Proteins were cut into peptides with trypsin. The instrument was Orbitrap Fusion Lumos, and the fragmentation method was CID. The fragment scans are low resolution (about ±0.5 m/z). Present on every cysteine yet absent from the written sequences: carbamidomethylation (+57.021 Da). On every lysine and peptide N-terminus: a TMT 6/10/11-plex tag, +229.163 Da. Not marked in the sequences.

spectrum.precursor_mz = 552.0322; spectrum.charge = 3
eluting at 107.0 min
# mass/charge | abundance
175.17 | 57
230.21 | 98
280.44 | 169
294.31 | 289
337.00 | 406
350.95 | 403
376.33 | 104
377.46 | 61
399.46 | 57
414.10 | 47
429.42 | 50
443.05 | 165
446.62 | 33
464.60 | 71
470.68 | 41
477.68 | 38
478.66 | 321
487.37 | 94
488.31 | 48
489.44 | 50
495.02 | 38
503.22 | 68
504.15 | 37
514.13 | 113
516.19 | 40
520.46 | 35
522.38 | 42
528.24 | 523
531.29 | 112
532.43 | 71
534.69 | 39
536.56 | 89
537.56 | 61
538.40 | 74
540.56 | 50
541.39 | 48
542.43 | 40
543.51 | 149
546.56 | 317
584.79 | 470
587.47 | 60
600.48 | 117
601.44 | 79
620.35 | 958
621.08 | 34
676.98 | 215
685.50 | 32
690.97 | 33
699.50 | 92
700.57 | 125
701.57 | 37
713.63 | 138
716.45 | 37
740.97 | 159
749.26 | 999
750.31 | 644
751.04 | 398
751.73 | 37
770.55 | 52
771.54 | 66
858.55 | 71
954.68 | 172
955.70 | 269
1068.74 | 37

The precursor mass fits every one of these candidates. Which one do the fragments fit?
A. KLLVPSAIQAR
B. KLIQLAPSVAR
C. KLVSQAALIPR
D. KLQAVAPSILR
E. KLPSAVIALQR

Result: E, KLPSAVIALQR.

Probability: 99%
Peaks accounted for: 175.17 y1 +R, 487.37 y4 +ALQ, 600.48 y5 +I, 699.50 y6 +V, 770.55 y7 +A, 429.42 y8 2+ +S, 954.68 y9 +P, 534.69 y10 2+ +L, 587.47 b1 +K, 294.31 b1 2+, 700.57 b2 +L, 443.05 b4 2+ +PS, 955.70 b5 +A, 478.66 b5 2+, 528.24 b6 2+ +V, 584.79 b7 2+ +I, 620.35 b8 2+ +A, 740.97 b10 2+ +LQ, 701.57 b2 isotope